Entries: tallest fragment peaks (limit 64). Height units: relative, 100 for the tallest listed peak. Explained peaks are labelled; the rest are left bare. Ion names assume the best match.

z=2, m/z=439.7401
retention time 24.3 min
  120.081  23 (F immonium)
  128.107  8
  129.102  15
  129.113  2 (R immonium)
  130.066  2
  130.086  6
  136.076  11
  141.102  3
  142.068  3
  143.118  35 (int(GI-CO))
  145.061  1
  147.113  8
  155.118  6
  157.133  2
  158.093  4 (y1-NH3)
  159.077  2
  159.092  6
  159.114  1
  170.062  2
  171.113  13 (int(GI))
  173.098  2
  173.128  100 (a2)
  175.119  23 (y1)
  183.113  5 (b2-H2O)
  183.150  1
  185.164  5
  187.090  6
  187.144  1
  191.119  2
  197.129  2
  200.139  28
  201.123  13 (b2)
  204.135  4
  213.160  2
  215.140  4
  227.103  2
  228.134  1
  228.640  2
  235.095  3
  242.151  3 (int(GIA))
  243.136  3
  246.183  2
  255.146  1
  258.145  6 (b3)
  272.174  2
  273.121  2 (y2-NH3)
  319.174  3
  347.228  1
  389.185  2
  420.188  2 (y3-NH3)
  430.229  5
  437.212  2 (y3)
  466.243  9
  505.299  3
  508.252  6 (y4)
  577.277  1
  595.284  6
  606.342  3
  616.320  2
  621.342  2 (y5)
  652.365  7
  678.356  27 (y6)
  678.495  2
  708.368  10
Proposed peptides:
1. TVGIAFDR, probability 99%
Modified residues: none
Bond coverage: 5 of 7
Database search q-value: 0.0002

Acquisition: Protease for the digest: trypsin. Mass spectrometer Q Exactive HF, fragmentation HCD.